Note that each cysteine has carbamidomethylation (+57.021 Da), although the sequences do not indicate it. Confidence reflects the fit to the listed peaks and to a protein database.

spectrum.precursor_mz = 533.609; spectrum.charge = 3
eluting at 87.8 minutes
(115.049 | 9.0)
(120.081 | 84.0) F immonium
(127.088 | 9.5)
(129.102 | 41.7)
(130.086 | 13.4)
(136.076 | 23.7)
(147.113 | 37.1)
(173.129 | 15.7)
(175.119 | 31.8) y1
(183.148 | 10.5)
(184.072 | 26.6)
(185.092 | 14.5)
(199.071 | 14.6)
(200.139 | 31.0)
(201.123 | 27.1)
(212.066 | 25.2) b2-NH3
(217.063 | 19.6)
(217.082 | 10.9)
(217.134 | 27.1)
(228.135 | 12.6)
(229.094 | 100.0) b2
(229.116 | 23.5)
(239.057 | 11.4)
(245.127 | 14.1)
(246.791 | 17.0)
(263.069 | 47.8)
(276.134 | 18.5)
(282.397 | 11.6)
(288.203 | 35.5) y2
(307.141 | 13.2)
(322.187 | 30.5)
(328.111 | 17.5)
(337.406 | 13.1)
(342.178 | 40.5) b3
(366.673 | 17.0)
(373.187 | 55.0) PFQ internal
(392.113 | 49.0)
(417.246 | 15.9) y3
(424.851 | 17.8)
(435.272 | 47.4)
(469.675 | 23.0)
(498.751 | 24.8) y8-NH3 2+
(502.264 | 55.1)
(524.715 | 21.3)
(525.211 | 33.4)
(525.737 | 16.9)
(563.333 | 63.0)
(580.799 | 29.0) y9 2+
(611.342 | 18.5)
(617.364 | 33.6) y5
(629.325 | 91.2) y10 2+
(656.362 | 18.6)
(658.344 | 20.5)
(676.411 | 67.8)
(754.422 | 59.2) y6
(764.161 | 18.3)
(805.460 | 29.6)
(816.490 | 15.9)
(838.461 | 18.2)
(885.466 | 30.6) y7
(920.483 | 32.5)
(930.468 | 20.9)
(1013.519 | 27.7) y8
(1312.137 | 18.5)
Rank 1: NNIPFQMHTVELR, confident, 99%
Mods: none | Formula: C70H111N21O20S | Matched intensity: 37% | Bond coverage: 10 of 12 | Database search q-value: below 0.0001 | Organism: Mus musculus
Probably co-isolated: M[+15.9949]DELQLFR/2 at m/z 534.26, with b2 263.069, y2 322.187, b3 392.113, y3 435.272, y4 563.333, y5 676.411, y6 805.460, y7 920.483

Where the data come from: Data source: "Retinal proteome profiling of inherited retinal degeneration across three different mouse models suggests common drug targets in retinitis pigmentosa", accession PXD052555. The sample is from Mus musculus. Sample details: material: retina; genotype: Pde6b rd10 homozygous; health: retinitis pigmentosa model; time: postnatal day 38; setting: dark rearing to postnatal day 28, then cyclic light rearing for 9 days; sex: female. The digestion used trypsin. Recorded with HCD fragmentation (instrument: Q Exactive).